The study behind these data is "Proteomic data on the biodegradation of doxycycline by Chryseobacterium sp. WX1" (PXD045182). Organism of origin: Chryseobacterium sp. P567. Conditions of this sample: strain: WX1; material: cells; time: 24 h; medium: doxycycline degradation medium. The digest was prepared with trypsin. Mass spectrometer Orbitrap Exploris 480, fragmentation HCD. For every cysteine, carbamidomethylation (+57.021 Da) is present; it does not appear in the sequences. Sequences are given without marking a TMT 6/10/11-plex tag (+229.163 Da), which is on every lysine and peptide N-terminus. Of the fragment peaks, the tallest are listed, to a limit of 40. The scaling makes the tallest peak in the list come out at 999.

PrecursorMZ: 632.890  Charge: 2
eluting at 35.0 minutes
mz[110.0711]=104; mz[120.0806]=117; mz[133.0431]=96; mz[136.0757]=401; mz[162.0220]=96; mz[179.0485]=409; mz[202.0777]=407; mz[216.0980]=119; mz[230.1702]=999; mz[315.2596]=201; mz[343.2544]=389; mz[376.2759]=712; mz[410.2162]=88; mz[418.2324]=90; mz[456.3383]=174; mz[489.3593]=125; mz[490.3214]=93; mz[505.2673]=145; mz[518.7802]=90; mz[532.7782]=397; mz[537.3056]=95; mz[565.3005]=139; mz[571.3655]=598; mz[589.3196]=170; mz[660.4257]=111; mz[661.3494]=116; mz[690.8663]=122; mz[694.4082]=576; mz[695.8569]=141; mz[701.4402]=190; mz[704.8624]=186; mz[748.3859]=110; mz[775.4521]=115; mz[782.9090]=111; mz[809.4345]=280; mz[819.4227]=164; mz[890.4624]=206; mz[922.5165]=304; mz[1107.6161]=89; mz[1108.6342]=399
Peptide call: LLN(deam)GFNK
Estimated probability: 90%
PTMs: deamidation on N3
Chemical formula: C53[13C]8H99N11[15N]2O15
Calculated mass: 1263.7593 Da
Explained intensity: 48%
Bond coverage: 5 of 6
Measured neutral mass: 1263.765 Da
What each peak is: immonium F at 120.0806, tag ion at 230.1702, a1 at 315.2596, b1 at 343.2544, y1 at 376.2759, b2 at 456.3383, y2 at 490.3214, b3 at 571.3655, y4 at 694.4082, b5 at 775.4521, y5 at 809.4345, y6 at 922.5165